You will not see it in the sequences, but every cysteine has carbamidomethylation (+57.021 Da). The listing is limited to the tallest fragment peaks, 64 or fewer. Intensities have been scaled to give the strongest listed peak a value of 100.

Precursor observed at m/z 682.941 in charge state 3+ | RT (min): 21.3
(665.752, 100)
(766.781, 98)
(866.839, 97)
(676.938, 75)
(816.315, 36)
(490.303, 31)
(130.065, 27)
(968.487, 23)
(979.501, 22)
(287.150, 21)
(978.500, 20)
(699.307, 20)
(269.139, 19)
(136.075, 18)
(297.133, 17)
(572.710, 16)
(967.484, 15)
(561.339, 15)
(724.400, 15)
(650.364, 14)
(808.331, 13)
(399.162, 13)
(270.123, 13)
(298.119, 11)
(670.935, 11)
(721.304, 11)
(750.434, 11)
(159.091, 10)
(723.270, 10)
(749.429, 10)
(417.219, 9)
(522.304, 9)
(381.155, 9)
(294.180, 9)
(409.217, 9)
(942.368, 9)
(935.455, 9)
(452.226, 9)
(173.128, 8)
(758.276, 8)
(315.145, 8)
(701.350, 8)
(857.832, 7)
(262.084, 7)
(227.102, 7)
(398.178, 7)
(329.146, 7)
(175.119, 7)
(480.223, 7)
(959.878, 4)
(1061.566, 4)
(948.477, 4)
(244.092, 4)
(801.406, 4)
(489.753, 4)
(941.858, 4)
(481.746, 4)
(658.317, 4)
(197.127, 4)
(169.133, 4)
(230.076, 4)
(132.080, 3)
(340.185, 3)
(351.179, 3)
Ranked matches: no peptide assigned

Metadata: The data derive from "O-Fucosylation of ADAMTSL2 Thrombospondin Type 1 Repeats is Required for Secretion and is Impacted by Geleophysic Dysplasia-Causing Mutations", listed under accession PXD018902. The sample was obtained from Mus musculus. Ni-NTA-purified ADAMTSL2-Myc-6xHis denatured in urea, reduced with TCEP, alkylated with iodoacetamide, digested with trypsin or chymotrypsin, ZipTip desalted; nano-LC C18 30 min gradient, Q Exactive positive mode, top-10 HCD data-dependent MS/MS. Conditions of this sample: strain: HEK293T (expression host); material: purified recombinant ADAMTSL2-Myc-6xHis protein. Digestion protease: trypsin. The instrument in this experiment was Q Exactive; ions were fragmented by HCD.